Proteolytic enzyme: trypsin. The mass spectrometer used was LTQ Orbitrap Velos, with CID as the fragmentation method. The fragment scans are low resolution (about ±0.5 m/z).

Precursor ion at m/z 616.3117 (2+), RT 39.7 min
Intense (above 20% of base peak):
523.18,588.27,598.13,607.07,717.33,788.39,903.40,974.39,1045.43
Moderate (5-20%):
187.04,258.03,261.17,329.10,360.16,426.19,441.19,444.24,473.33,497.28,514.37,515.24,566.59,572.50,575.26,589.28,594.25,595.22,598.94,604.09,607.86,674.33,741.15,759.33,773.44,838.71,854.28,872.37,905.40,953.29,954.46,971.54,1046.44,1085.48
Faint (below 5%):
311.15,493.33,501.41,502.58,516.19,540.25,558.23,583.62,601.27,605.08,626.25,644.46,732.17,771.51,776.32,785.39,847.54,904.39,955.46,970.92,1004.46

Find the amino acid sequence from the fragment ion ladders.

The precursor appears at m/z 616.3117 with charge 2+; its neutral mass is 1230.609 Da.

The y ions, taken from the C-terminus, build up from water plus a proton (19.018):
y2 261.17: +242.15 = maybe E + L/I, or K/Q + N; order not shown
y3 360.16: +98.99 = V
y4 473.33: +113.17 = L/I
y5 588.27: +114.94 = D
y6 717.33: +129.06 = E
y7 788.39: +71.06 = A
y8 903.40: +115.01 = D
y9 974.39: +70.99 = A
y10 1045.43: +71.04 = A
Subtracting the last y ion from MH+: 186.19 = maybe W, or A + D, or E + G, or S + V; order not shown

b series, N-terminal residue first, counted from a proton (1.007):
b 187.04: +186.03 = maybe W, or A + D, or E + G, or S + V; order not shown
b 258.03: +70.99 = A
b 329.10: +71.07 = A
b 444.24: +115.14 = D
b 515.24: +71.00 = A
b 759.33: +244.09 = maybe D + E, or F + P, or L/I + M, or M(+15.99) + P; order not shown
b 872.37: +113.04 = L/I
b 971.54: +99.17 = V
b 1085.48: +113.94 = N
Interval from the last b ion to the full peptide (MH+ less H2O): 128.13 = K/Q

Result: (186.03 Da)AADAEDLVN(K/Q), incomplete where a mass is shown. Leu and Ile weigh the same, so both are written L.

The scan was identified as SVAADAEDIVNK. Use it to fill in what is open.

SV accounts for the 186.03 gap (calc. 186.100).
Whole peptide: calculated 1230.609 Da, measured 1230.609.

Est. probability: 99%
Assignments:
m/z 187.04: b2
m/z 258.03: b3
m/z 261.17: y2
m/z 311.15: b4-H2O
m/z 329.10: b4
m/z 360.16: y3
m/z 426.19: b5-H2O
m/z 444.24: b5
m/z 473.33: y4
m/z 497.28: b6-H2O
m/z 515.24: b6
m/z 523.18: y10^2
m/z 588.27: y5
m/z 589.28: y5 isotope
m/z 607.07: parent-H2O^2
m/z 626.25: b7-H2O
m/z 717.33: y6
m/z 759.33: b8
m/z 788.39: y7
m/z 854.28: b9-H2O
m/z 872.37: b9
m/z 903.40: y8
m/z 904.39: y8 isotope
m/z 971.54: b10
m/z 974.39: y9
m/z 1045.43: y10
m/z 1046.44: y10 isotope
m/z 1085.48: b11